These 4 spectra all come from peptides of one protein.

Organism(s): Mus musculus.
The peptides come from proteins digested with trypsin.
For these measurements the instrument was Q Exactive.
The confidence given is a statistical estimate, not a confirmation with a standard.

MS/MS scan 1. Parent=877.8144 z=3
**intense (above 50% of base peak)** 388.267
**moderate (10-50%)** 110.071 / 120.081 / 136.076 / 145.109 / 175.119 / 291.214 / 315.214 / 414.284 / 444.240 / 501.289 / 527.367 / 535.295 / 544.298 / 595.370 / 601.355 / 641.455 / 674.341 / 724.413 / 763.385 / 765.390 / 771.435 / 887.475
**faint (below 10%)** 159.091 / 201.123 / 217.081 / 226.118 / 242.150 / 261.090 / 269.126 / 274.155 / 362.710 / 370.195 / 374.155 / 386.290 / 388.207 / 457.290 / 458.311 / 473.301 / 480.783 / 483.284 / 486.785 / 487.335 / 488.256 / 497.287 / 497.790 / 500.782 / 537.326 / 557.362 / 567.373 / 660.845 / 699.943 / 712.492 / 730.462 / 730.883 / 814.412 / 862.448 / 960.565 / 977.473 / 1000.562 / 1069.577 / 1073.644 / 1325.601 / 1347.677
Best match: (+144.10)-LSLHEYLSMELLQEAGVSVPK(+144.10), probability 99%
Identified fragments:
- Imm-H, 110.071
- Imm-Y, 136.076
- tag ion, 145.109
- int(SL), 201.123
- int(LQ), 242.150
- int(ME), 261.090
- y1, 291.214
- b5++, 362.710
- y2, 388.267
- b6++, 444.240
- b3, 458.311
- y3, 487.335
- b7++, 500.782
- b8-H2O++, 535.295
- b8++, 544.298
- a4, 567.373
- b4, 595.370
- b10++, 674.341
- b5, 724.413
- y6, 730.462
- b11++, 730.883
- b6, 887.475
- b7, 1000.562
- b8-H2O, 1069.577
- b10, 1347.677

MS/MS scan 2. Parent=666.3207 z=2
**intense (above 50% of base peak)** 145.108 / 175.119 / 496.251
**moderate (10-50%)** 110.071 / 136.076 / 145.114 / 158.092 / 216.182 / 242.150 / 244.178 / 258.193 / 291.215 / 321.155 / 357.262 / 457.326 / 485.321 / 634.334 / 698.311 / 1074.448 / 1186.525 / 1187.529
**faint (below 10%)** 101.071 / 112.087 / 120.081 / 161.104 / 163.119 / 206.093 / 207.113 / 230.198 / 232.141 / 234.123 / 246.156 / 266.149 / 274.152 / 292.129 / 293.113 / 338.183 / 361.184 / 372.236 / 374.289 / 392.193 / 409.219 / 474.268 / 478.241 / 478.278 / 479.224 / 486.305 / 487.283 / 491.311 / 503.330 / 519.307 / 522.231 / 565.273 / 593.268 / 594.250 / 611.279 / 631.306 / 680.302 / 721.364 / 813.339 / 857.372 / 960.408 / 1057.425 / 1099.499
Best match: (+144.10)-INFDSN(+0.98)SAYR, probability 99%
Identified fragments:
- Imm-R-NH3, 112.087
- Imm-F, 120.081
- Imm-Y, 136.076
- tag ion, 145.108
- y1-NH3, 158.092
- y1, 175.119
- a1, 230.198
- b1, 258.193
- y2-NH3, 321.155
- y2, 338.183
- b2, 372.236
- y3-NH3, 392.193
- y3, 409.219
- y4-H2O, 478.241
- y4-NH3, 479.224
- a3, 491.311
- y4, 496.251
- b3, 519.307
- y5-H2O, 593.268
- y5-NH3, 594.250
- y5, 611.279
- b4, 634.334
- y6-H2O, 680.302
- y6, 698.311
- b5, 721.364
- y7, 813.339
- y8, 960.408
- y9-NH3, 1057.425
- y9, 1074.448

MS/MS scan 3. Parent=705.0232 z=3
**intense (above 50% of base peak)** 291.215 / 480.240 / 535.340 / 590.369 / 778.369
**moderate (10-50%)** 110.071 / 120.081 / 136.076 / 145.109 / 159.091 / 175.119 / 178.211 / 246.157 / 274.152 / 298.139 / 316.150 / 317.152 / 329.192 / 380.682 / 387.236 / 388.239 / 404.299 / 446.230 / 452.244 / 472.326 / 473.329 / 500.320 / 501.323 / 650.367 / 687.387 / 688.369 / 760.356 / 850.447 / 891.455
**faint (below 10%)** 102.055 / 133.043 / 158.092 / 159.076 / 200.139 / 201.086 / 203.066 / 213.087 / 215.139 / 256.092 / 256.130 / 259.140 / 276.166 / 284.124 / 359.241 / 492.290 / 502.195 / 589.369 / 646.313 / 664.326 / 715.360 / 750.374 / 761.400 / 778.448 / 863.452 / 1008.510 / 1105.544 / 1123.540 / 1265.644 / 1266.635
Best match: (+144.10)-MGFPSNIVDSAAEN(+0.98)MIK(+144.10), probability 99%
Identified fragments:
- Imm-E, 102.055
- Imm-F, 120.081
- tag ion, 145.109
- int(SA), 159.076
- int(AE), 201.086
- int(DS), 203.066
- y1, 291.215
- y2, 404.299
- a3, 452.244
- b3, 480.240
- y3, 535.340
- b5-H2O, 646.313
- y4, 650.367
- b5, 664.326
- a6, 750.374
- b6-H2O, 760.356
- y5-H2O, 761.400
- b6, 778.369
- y6, 850.447
- a7, 863.452
- b7, 891.455
- y8, 1008.510
- b9, 1105.544
- y9, 1123.540

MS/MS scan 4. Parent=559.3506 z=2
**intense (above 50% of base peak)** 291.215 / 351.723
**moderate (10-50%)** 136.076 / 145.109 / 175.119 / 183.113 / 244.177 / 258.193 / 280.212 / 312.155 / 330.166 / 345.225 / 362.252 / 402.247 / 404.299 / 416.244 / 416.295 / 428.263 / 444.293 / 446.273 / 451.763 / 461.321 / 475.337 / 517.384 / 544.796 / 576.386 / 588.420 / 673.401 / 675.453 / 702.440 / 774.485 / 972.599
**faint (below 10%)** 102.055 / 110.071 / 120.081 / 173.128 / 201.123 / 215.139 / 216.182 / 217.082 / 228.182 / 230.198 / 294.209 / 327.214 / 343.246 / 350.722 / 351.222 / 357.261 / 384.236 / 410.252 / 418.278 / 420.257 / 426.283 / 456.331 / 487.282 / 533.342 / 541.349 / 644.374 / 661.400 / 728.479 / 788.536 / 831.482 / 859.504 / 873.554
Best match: LSEIVTLAK(+144.10), probability 99%
Identified fragments:
- Imm-E, 102.055
- tag ion, 145.109
- a2, 173.128
- b2-H2O, 183.113
- b2, 201.123
- y1, 291.215
- b3-H2O, 312.155
- b3, 330.166
- y2-NH3, 345.225
- y2, 362.252
- y3, 475.337
- y4, 576.386
- y5, 675.453
- y6, 788.536

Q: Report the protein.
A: Succinate--CoA ligase [ADP-forming] subunit beta, mitochondrial (Sucla2, Q9Z2I9).

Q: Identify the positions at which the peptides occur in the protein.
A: LSLHEYLSMELLQEAGVSVPK (53-73), MGFPSNIVDSAAENMIK (226-242), INFDSNSAYR (275-284), LSEIVTLAK (443-451).

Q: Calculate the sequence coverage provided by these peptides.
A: 57 of 463 residues covered (12%).